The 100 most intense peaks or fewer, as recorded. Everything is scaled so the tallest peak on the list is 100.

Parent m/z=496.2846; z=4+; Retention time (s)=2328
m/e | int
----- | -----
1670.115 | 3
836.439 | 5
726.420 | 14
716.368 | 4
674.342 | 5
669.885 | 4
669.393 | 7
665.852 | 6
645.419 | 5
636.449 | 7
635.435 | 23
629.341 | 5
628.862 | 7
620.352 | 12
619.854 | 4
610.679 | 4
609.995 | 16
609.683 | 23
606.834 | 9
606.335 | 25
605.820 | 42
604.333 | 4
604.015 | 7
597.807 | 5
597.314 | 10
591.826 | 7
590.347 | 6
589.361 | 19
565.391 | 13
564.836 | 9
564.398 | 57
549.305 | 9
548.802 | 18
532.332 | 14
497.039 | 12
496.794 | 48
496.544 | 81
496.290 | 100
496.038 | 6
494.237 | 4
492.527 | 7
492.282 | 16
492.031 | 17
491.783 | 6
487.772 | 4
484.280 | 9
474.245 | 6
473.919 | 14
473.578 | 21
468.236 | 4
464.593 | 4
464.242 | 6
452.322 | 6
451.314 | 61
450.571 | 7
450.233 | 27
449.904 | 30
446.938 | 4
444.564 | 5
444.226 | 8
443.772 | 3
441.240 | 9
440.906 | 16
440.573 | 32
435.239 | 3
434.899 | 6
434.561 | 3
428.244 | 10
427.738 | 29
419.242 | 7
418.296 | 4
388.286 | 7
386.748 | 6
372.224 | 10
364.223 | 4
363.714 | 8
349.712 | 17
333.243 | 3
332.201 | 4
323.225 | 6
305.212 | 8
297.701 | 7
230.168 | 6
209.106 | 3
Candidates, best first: {"[+304.2071]-LNGHQLENHALK[+304.2071]": "99%"}
Modified residues: a TMTpro tag on the N-terminus and a TMTpro tag on K12
Elemental formula: C75[13C]14H146N22[15N]4O24
Intensity explained: 63%
Bonds covered: 11 of 11
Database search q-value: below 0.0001
Measured neutral mass: 1981.109 Da
Identified fragments:
496.290	p 4+
496.544	p 4+ 13C
451.314	y1
564.398	y2
496.794	p 4+ 13C2
605.820	b8 2+
449.904	b9 3+
427.738	b5 2+
635.435	y3
473.578	b10 3+
589.361	b3
548.802	b7 2+
492.031	p-NH3 4+
492.282	p-NH3 4+ 13C
532.332	b2
726.420	b4
620.352	y8-NH3 2+
597.314	b8-NH3 2+
428.244	b5 2+ 13C
484.280	b6 2+
549.305	b7 2+ 13C
564.836	y7 2+
363.714	b4 2+
305.212	cleaved tag
628.862	y8 2+
386.748	y4 2+
665.852	b9-NH3 2+
452.322	y1 13C
491.783	p-H2O 4+
674.342	b9 2+
619.854	y8-H2O 2+
418.296	b1
443.772	y5 2+

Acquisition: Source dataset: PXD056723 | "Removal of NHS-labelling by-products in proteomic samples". Organisms in this study: Homo sapiens and Bos taurus. The study develops a post-labelling treatment to reverse over-labelling of serine, threonine and tyrosine residues by NHS-ester isobaric (TMT) reagents, aiming to improve identification and quantitation. A BSA/casein digest was treated with methanol, ammonium hydroxide, hydroxylamine or methylamine, and TMTpro-labelled Expi293 human cell peptides were quenched with Tris, hydroxylamine or methylamine, then pooled and phospho-enriched to test compatibility with phosphopeptides. Experimental condition: strain: Expi293; material: cell line tryptic peptides; treatment: Tris quench. The sample was digested using trypsin. Fragmentation was carried out by HCD, with Orbitrap Ascend as the instrument.